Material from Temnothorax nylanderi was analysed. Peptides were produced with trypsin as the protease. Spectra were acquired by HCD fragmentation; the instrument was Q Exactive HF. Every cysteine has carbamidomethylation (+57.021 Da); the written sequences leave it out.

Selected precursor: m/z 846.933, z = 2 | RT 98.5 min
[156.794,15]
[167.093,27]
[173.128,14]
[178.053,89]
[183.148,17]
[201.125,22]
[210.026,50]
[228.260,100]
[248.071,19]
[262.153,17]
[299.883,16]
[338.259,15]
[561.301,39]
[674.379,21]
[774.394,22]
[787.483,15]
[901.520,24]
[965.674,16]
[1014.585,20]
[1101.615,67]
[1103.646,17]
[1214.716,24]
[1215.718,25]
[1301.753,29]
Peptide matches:
1. CSGSSISLNLIGEISR, near certain
Elemental formula: C69H121N21O26S
Monoisotopic mass: 1691.8512 Da
Explained intensity: 42%
Bond coverage: 10 of 15
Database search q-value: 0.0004
Observed mass: 1691.851 Da
Residues the ladder does not order: C1-S2, G3-S4, G12-I14, S15-R16
Ions assigned:
262.153,y2
561.301,y5
674.379,y6
787.483,y7
901.520,y8
1014.585,y9
1101.615,y10
1214.716,y11
1301.753,y12
248.071,b2
1215.718,y11 M+1